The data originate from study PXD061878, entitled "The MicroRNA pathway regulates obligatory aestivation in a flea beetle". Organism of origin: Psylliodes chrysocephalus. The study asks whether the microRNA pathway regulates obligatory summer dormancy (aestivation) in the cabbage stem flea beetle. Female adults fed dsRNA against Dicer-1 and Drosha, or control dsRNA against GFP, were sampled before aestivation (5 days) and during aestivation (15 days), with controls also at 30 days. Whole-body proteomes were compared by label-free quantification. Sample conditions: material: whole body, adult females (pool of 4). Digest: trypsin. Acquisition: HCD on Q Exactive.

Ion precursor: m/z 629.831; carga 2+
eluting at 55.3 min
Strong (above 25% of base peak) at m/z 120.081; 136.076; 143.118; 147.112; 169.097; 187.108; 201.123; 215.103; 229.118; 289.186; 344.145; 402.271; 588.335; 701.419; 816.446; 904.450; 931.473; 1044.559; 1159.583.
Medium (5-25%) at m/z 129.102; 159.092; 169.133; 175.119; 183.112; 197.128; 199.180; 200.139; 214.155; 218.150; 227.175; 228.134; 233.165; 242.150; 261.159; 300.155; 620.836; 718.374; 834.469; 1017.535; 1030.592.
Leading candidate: VDIDDLGELAAK, probability 0.99
Molecular formula: C54H91N13O21 | Calculated monoisotopic mass: 1257.6452 Da | Matched intensity: 61% | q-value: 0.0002 | Source protein: Thioredoxin domain-containing protein (PSYICH_LOCUS1583, A0A9P0G7Z7) | Stretches of unproven order: G7-E8
What each peak is: y1 = 147.112, y2 = 218.150, y3 = 289.186, y4 = 402.271, y6 = 588.335, y7 = 701.419, y8 = 816.446, y9 = 931.473, y10 = 1044.559, y11 = 1159.583, b2 = 215.103, y1-H2O = 129.102, y2-H2O = 200.139, y2-NH3 = 201.123, a2 = 187.108, DI internal = 229.118, LGE internal = 300.155, DID internal = 344.145